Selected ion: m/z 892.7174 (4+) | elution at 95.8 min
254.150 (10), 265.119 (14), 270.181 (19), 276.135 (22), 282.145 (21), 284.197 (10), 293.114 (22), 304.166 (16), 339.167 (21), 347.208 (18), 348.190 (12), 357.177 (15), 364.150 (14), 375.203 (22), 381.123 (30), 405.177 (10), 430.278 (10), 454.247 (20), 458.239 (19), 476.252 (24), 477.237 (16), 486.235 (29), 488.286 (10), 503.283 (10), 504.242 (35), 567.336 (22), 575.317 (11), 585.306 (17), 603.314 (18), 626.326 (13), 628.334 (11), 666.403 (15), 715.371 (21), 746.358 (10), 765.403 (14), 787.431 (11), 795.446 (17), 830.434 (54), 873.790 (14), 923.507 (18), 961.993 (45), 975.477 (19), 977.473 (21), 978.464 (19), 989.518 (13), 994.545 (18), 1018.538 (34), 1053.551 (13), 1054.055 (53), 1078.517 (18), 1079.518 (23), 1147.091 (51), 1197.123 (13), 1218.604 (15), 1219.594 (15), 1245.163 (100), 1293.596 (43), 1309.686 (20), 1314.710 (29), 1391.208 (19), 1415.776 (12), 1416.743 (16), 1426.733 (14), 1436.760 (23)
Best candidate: EVAGFVLAYEPVWAIGTGRN[+0.9840]ATAAQAQEVHAAIR
How sure: 85%
Lower-ranked matches: something unlisted (15%)
PTMs: deamidation on N20
Formula: C160H247N45O48
Calculated monoisotopic mass: 3566.8270 Da
Precursor error: +3.8 ppm
Explained intensity: 65%
Backbone bonds with an ion: 18 of 33
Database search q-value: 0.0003
Order taken from the database: E1-G4, P11-V12, G16-N20, A21-Q25, A31-R34
Identified fragments:
254.150 10 n/a
265.119 14 internal YE-CO
270.181 19 n/a
276.135 22 internal AGF
282.145 21 b3-H2O
284.197 10 internal VLA
293.114 22 internal YE
304.166 16 internal GFV
339.167 21 b4-H2O
347.208 18 n/a
348.190 12 internal LAY
357.177 15 b4
364.150 14 internal AYE
375.203 22 internal VAGF
381.123 30 n/a
405.177 10 n/a
430.278 10 y4
454.247 20 internal PVWA
458.239 19 n/a
476.252 24 a5
477.237 16 internal LAYE
486.235 29 b5-H2O
488.286 10 n/a
503.283 10 n/a
504.242 35 b5
567.336 22 y5
575.317 11 a6
585.306 17 b6-H2O
603.314 18 b6
626.326 13 n/a
628.334 11 n/a
666.403 15 y6
715.371 21 n/a
746.358 10 n/a
765.403 14 n/a
787.431 11 b8
795.446 17 y7
830.434 54 y24^3
873.790 14 n/a
923.507 18 y8
961.993 45 y19^2
975.477 19 n/a
977.473 21 n/a
978.464 19 n/a
989.518 13 n/a
994.545 18 y9
1018.538 34 y20^2
1053.551 13 n/a
1054.055 53 y21^2
1078.517 18 n/a
1079.518 23 n/a
1147.091 51 y22^2
1197.123 13 n/a
1218.604 15 n/a
1219.594 15 n/a
1245.163 100 y24^2
1293.596 43 n/a
1309.686 20 y25^2
1314.710 29 n/a
1391.208 19 y26^2
1415.776 12 n/a
1416.743 16 n/a
1426.733 14 y27^2
1436.760 23 y14

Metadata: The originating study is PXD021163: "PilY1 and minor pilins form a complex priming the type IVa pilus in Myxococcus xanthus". The sample was sourced from Myxococcus xanthus DK 1622. Experimental condition: strain: DK1622 derivative. Proteins were subjected to digestion with trypsin. Acquisition was done on Q Exactive.